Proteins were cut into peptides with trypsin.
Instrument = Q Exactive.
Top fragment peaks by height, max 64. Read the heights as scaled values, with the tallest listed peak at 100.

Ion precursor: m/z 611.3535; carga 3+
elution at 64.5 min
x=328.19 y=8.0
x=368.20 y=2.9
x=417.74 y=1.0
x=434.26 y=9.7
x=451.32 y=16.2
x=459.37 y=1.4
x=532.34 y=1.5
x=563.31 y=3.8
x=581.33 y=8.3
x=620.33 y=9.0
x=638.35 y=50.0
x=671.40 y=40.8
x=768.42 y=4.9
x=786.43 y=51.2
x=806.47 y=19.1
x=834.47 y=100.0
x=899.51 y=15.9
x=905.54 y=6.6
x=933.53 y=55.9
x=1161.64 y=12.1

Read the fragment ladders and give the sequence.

In neutral form, the 3+ precursor at m/z 611.3535 has a mass of 1831.039 Da.

The y ions, taken from the C-terminus, build up from water plus a proton (19.018):
y1 451.32: +432.30 = K(+304.21)
y3 671.40: +220.08 = a gap, perhaps G + Y
y4 786.43: +115.03 = D
y5 899.51: +113.08 = L/I
Going from the last y ion to the whole peptide (MH+): 932.54 = an unread stretch

b series read N-terminus first; origin at a proton (1.007):
b1 434.26: +433.25 = E with the terminal +304.21
b2 581.33: +147.07 = F
b3 638.35: +57.02 = G
b5 834.47: +196.12 = a gap, perhaps P + V
b6 933.53: +99.06 = V
b8 1161.64: +228.11 = a gap, perhaps D + L/I, or E + V, or M + P
End of the b ladder to MH+ - H2O: 652.40 = an unread stretch

These singly charged ions give only part of the sequence: [+304.2071]-EFG[196.12]VLD[220.08]K[+304.2071]. Any L could be I.

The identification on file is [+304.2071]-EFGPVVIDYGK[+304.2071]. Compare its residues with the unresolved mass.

PV weighs 196.121, for the gap of 196.12.
YG weighs 220.085, for the gap of 220.08.
Whole peptide: calculated 1831.038 Da, measured 1831.039.

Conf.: secure, 99%
Annotation:
mz,ion
834.47,b5
933.53,b6
786.43,y4
638.35,b3
671.40,y3
806.47,a5
451.32,y1
899.51,y5
1161.64,b8
434.26,b1
620.33,b3-H2O
581.33,b2
328.19,internal-VID
905.54,a6
768.42,y4-H2O
563.31,b2-H2O